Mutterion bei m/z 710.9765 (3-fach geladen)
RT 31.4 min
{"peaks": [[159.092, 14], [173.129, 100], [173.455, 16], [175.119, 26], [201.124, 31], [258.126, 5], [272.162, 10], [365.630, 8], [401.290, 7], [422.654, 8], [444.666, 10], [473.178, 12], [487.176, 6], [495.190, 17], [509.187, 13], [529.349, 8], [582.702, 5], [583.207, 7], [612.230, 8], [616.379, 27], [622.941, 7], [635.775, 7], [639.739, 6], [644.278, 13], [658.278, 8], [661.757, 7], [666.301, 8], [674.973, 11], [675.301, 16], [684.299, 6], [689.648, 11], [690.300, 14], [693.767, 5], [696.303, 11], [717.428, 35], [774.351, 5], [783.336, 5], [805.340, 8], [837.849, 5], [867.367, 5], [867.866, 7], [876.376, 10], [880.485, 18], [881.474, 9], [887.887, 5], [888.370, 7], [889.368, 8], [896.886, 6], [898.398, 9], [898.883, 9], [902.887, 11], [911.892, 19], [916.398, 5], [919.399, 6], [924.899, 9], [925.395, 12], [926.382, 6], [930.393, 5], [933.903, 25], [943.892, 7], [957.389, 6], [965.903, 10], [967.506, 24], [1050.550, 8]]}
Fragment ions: y1 +R = 175.119, y3 +LI = 401.290, y4 +Q = 529.349, y5 +S = 616.379, y6 +T = 717.428, y7 +Y = 880.485, y14^2+ = 930.393, y15^2+ +A = 965.903, b2 +TV = 201.124, b3 +A = 272.162, y15-CH4SO^2+ = 933.903, y15-NH3^2+ = 957.389, a2 = 173.129, parent-CH4SO^3+ = 689.648, int AW = 258.126, immonium W = 159.092
Likeliest peptide: TVAWYDNEM(+15.99)SYTSQLIR plus a calcium ion in place of two protons (+37.947 Da), site not determined [high]
Protein's organism: Fusobacterium nucleatum
Neutral mass: 2129.908 Da

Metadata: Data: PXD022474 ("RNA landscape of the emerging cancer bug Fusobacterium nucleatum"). Biological source: Fusobacterium nucleatum subsp. nucleatum ATCC 23726. The digest was prepared with trypsin. Acquisition: HCD on Orbitrap Fusion.